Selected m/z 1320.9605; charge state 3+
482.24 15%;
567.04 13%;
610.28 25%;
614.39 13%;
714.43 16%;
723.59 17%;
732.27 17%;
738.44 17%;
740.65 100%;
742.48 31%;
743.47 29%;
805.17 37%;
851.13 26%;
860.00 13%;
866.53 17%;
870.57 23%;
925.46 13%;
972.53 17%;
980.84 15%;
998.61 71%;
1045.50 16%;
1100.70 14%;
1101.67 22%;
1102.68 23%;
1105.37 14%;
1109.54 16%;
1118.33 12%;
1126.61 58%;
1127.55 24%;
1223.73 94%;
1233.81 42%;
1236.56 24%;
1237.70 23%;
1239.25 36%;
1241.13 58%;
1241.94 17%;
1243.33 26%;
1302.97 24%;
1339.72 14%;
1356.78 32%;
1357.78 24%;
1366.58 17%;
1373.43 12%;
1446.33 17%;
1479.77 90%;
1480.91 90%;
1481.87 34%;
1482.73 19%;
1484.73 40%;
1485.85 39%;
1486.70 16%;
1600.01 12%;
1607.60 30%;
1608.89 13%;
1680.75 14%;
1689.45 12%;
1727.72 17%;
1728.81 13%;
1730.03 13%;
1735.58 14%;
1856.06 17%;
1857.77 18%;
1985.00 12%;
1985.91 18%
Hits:
  FQALQQQQQQQQN[Deamidated]QQQQNQQPQQQQQQQQNPK 25%
  FQALQQQQQQ[Deamidated]QQNQQQQNQQPQQQQQQQQNPK 15%
  FQALQQQQQ[Deamidated]QQQNQQQQNQQPQQQQQQQQNPK 15%
  FQALQQQQQQQQNQ[Deamidated]QQQNQQPQQQQQQQQNPK 5%
The peaks do not settle the modification site.
Labelled peaks (best match):
482.24 15% ?;
567.04 13% ?;
610.28 25% ?;
614.39 13% y5;
714.43 16% ?;
723.59 17% ?;
732.27 17% ?;
738.44 17% ?;
740.65 100% y12++;
742.48 31% y6;
743.47 29% ?;
805.17 37% ?;
851.13 26% ?;
860.00 13% ?;
866.53 17% ?;
870.57 23% y7;
925.46 13% y15++;
972.53 17% b8;
980.84 15% ?;
998.61 71% y8;
1045.50 16% ?;
1100.70 14% b9;
1101.67 22% ?;
1102.68 23% ?;
1105.37 14% ?;
1109.54 16% y9-NH3;
1118.33 12% ?;
1126.61 58% y9;
1127.55 24% y9 13C;
1223.73 94% ?;
1233.81 42% ?;
1236.56 24% y10-H2O;
1237.70 23% y10-H2O 13C;
1239.25 36% y20++;
1241.13 58% ?;
1241.94 17% ?;
1243.33 26% ?;
1302.97 24% y21++;
1339.72 14% b11-NH3;
1356.78 32% b11;
1357.78 24% b11 13C;
1366.58 17% ?;
1373.43 12% ?;
1446.33 17% ?;
1479.77 90% y12;
1480.91 90% y12 13C;
1481.87 34% ?;
1482.73 19% ?;
1484.73 40% b12;
1485.85 39% b12 13C;
1486.70 16% ?;
1600.01 12% b13;
1607.60 30% y13;
1608.89 13% ?;
1680.75 14% ?;
1689.45 12% ?;
1727.72 17% b14;
1728.81 13% b14 13C;
1730.03 13% ?;
1735.58 14% ?;
1856.06 17% b15;
1857.77 18% ?;
1985.00 12% ?;
1985.91 18% ?

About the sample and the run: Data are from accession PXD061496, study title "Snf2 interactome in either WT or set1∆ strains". Taxonomy: Saccharomyces cerevisiae. The sample: material: Snf2-GFP affinity purification; extract: GFP nanobody pull-down, in-gel trypsin digest. Protease: trypsin. MS used: Orbitrap Fusion. Fragment tolerance: 0.5 m/z.